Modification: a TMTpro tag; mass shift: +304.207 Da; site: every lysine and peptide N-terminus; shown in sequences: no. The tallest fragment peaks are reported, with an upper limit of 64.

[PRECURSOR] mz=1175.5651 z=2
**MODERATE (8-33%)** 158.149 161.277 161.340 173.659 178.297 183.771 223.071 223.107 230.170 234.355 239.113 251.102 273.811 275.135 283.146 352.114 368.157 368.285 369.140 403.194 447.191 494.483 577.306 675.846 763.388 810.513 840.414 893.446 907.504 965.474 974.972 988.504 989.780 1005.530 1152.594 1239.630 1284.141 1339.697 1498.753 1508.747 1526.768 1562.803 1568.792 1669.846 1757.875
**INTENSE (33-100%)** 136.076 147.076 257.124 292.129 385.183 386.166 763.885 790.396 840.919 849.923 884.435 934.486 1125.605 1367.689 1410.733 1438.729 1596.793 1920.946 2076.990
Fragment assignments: 147.076 (y1) | 275.135 (y2) | 403.194 (y3) | 934.486 (b5) | 1005.530 (b6) | 1152.594 (b7) | 1239.630 (b8) | 1367.689 (b9) | 1438.729 (b10) | 763.388 (b11++) | 1596.793 (b12) | 257.124 (y2-H2O) | 385.183 (y3-H2O) | 386.166 (y3-NH3) | 988.504 (b6-NH3) | 1508.747 (b11-NH3) | 790.396 (b12-NH3++) | 840.414 (b13-H2O++) | 840.919 (b13-NH3++) | 884.435 (b14-NH3++) | 965.474 (b15-H2O++) | 1339.697 (a9) | 1410.733 (a10) | 1568.792 (a12) | 136.076 (imm. Y)
Best candidate: RQESEAFSQASATSYQQQ, probability 0.99
Calculated mass: 2349.1158 Da
Error: -0.1 ppm
Share of listed intensity explained: 52%
Bond coverage: 11 of 17
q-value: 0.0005
Source protein: Myomesin-1 (Myom1, Q62234)
Species: Mus musculus
Observed mass: 2349.116 Da

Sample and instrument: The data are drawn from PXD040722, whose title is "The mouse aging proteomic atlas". The material is from Mus musculus. Sample details: strain: C57BL/6J; genotype: wild type; mixed in run: ages 6, 15, 24 and 30 months. Peptides were produced with trypsin as the protease. Analysis was carried out on Orbitrap Fusion Lumos.